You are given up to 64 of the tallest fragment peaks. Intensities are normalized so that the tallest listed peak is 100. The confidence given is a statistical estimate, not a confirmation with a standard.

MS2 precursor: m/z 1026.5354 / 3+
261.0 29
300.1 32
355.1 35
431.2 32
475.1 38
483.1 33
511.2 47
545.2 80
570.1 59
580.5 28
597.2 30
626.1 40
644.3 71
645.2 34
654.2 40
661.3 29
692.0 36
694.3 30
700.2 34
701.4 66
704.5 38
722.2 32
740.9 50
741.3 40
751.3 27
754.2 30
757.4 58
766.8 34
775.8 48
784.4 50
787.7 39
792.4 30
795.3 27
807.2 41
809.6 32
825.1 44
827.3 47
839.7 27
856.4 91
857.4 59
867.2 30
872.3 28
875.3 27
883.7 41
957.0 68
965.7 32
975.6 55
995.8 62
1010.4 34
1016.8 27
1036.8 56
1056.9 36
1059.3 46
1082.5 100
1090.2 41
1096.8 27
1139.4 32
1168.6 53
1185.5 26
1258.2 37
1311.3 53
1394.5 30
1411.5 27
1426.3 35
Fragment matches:
- 261.0: y2
- 431.2: y4
- 545.2: y5
- 644.3: y6
- 645.2: y6 13C
- 740.9: b14^2
- 757.4: y7
- 775.8: b15^2
- 1082.5: b10
- 1139.4: b11
- 1185.5: y11
Sequence: SKPVEM[Oxidation]PAPEGINIAVENNTNVIVNGINK (prob. 0.90)
PTMs: oxidation on M6; Elemental formula: C132H221N37O45S; Backbone bonds with an ion: 10 of 28; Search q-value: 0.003; Protein: Large ribosomal subunit protein uL6 (rplF, Q110C1); Location: 110-138; Neutral mass: 3076.584 Da; Specificity: one end was not made by the enzyme

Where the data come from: The sample was obtained from Trichodesmium erythraeum IMS101. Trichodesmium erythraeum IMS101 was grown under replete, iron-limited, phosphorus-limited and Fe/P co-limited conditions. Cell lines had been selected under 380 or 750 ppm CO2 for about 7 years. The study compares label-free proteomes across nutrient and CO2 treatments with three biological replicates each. Recorded for this sample: strain: IMS101. Digestion was done with trypsin. Source instrument: Orbitrap Fusion. Expect fragment mass errors of up to 0.5 m/z.